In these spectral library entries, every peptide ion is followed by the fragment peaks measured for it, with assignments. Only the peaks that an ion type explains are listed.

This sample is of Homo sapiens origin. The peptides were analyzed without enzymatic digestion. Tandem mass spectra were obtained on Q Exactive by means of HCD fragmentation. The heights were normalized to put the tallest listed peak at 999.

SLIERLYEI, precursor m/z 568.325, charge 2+
{132.103, 137} "y1"
{136.077, 93} "imm. Y"
{173.130, 999} "a2"
{183.114, 16} "b2-H2O"
{201.125, 375} "b2"
{243.136, 154} "y2-H2O"
{261.146, 21} "y2"
{265.121, 20} "int. YE-CO"
{293.115, 24} "int. YE"
{314.210, 19} "b3"
{402.719, 12} "y6-H2O(2+)"
{599.355, 47} "b5"
{675.386, 26} "y5-H2O"
{684.445, 22} "a6"
{693.398, 50} "y5"
{712.441, 70} "b6"
{804.436, 183} "y6-H2O"
{822.441, 233} "y6"
{875.505, 135} "b7"
{935.526, 466} "y7"
{976.554, 45} "a8"
{1004.547, 178} "b8"
Confidence: 99%

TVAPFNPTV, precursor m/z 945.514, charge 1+
{120.082, 36} "imm. F"
{169.098, 42} "int. AP"
{171.114, 22} "int. VA"
{173.130, 30} "a2"
{199.109, 76} "int. PT"
{201.125, 83} "b2"
{212.104, 56} "int. NP"
{217.135, 93} "int. PF-CO"
{219.136, 62} "y2"
{245.130, 165} "int. PF"
{262.120, 23} "int. FN"
{272.162, 71} "b3"
{298.178, 55} "y3-H2O"
{313.153, 27} "int. NPT"
{316.168, 40} "int. APF"
{316.189, 379} "y3"
{359.174, 999} "int. PFN"
{369.216, 48} "b4"
{412.223, 63} "y4-H2O"
{430.210, 195} "int. APFN"
{430.236, 156} "y4"
{456.226, 49} "int. PFNP"
{460.222, 48} "int. FNPT"
{488.291, 29} "a5"
{498.273, 27} "b5-H2O"
{516.286, 60} "b5"
{557.276, 87} "int. PFNPT"
{559.291, 39} "y5-H2O"
{602.334, 50} "a6"
{612.319, 108} "b6-H2O"
{613.302, 180} "b6-NH3"
{630.329, 162} "b6"
{656.346, 83} "y6-H2O"
{657.329, 57} "y6-NH3"
{674.356, 779} "y6"
{727.382, 45} "b7"
{745.393, 402} "y7"
{811.402, 24} "b8-NH3"
Confidence: 99%